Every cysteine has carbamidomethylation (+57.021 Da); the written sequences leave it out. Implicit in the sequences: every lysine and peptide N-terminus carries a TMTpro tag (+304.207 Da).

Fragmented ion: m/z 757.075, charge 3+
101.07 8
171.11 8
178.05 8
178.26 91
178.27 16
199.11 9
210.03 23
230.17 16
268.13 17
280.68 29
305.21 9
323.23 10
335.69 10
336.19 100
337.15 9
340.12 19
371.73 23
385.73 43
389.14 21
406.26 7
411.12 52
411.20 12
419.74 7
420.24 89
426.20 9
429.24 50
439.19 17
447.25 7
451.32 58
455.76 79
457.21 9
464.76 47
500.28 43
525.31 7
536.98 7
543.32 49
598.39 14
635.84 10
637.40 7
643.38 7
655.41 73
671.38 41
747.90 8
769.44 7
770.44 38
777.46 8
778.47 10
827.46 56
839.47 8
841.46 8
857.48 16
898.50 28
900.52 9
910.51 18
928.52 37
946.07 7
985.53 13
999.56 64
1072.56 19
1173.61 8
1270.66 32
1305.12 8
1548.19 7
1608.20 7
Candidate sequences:
  THQVSAAPTSSAGDGFK 0.99
Chemical formula: C86[13C]14H159N23[15N]4O32; Intensity explained: 70%; Bonds covered: 15 of 16; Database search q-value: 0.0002; Observed mass: 2268.203 Da
Peak annotations:
y1: 451.32
y2: 598.39
y3: 655.41
y5: 827.46
y6: 898.50
y7: 985.53
y8: 1072.56
y9: 1173.61
y10: 1270.66
y10(2+): 635.84
b1: 406.26
b2: 543.32
b3: 671.38
b3(2+): 336.19
b4: 770.44
b4(2+): 385.73
b5: 857.48
b5(2+): 429.24
b6: 928.52
b6(2+): 464.76
b7: 999.56
b7(2+): 500.28
y3-18: 637.40
b2-18: 525.31
b5-18: 839.47
b5-18(2+): 420.24
b6-18: 910.51
b6-18(2+): 455.76
a3: 643.38
a6: 900.52
int. PT-28: 171.11
int. PT: 199.11
immonium Q: 101.07
whole tag: 305.21

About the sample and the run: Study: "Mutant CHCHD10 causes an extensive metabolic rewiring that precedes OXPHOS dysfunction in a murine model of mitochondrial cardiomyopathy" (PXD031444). Biological source: Mus musculus. Sample conditions: material: heart. Digestion enzyme: trypsin. Precursors were fragmented using HCD; instrument: Orbitrap Fusion Lumos.